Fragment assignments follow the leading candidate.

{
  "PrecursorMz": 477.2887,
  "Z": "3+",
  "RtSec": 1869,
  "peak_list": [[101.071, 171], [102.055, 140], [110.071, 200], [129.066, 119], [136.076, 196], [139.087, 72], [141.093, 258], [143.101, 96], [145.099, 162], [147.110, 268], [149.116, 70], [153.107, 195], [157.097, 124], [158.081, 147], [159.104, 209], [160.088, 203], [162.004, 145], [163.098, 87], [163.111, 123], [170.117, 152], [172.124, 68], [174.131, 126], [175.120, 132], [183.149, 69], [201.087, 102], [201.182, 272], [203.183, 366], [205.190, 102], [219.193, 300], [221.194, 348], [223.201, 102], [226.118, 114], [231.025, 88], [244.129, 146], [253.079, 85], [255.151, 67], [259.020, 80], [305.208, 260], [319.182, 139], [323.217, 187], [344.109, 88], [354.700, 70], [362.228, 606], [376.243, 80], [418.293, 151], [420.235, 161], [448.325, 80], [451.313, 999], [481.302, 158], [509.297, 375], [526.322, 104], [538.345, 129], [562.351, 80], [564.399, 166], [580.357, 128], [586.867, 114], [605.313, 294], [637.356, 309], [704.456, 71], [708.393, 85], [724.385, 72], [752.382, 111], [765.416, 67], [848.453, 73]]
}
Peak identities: 101.071 [imm(Q)], 305.208 [whole tag], 362.228 [b(1)], 451.313 [y(1)], 481.302 [a(2)], 509.297 [b(2)], 564.399 [y(2)], 637.356 [b(3)], 704.456 [y(4)-H2O], 708.393 [b(4)], 765.416 [b(5)], 848.453 [b(6)-H2O]
Rank 1: (itraq8)-GFQAGTLK(itraq8)
Assignment confidence: 99%
Mods: an iTRAQ 8-plex tag on the N-terminus and an iTRAQ 8-plex tag on K8
Matched intensity: 31%
Bond coverage: 7 of 7
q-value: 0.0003
Protein's organism: Penaeus vannamei
Order not fixed by the main ion series: none

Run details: This one is from Penaeus vannamei. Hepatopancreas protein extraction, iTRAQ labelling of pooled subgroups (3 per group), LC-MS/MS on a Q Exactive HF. Experimental condition: material: hepatopancreas; treatment: white spot syndrome virus infection; time: 12 h post infection. Peptides were produced with trypsin as the protease. Spectra from Q Exactive HF.